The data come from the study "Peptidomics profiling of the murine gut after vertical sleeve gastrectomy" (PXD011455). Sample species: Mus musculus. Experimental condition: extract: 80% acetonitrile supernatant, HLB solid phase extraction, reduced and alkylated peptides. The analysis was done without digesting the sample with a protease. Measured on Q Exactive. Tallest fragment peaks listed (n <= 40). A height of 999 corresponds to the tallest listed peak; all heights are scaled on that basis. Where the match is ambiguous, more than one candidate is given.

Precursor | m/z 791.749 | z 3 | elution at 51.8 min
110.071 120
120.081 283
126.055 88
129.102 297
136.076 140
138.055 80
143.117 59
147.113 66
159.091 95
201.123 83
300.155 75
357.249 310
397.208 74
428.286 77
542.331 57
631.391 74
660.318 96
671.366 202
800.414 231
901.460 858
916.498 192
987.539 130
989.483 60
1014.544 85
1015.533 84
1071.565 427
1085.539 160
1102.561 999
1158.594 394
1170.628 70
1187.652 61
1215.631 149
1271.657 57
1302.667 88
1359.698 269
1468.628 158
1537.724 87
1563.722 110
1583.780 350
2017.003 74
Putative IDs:
  ITRIFNNGADLSGITEENAPLK [confident, 99%]
PTMs: none; Elemental formula: C103H169N29O35; Matched intensity: 74%; Bonds covered: 14 of 21; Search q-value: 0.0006
Annotated peaks:
110.071 120 n/a
120.081 283 F immonium
126.055 88 n/a
129.102 297 y1-H2O
136.076 140 n/a
138.055 80 n/a
143.117 59 n/a
147.113 66 y1
159.091 95 n/a
201.123 83 internal LS
300.155 75 internal ADL
357.249 310 y3
397.208 74 n/a
428.286 77 y4
542.331 57 y5
631.391 74 b5
660.318 96 n/a
671.366 202 y6
800.414 231 y7
901.460 858 y8
916.498 192 b8
987.539 130 b9
989.483 60 n/a
1014.544 85 y9
1015.533 84 n/a
1071.565 427 y10
1085.539 160 b10-NH3
1102.561 999 b10
1158.594 394 y11
1170.628 70 n/a
1187.652 61 n/a
1215.631 149 n/a
1271.657 57 n/a
1302.667 88 b12
1359.698 269 b13
1468.628 158 n/a
1537.724 87 n/a
1563.722 110 n/a
1583.780 350 n/a
2017.003 74 b19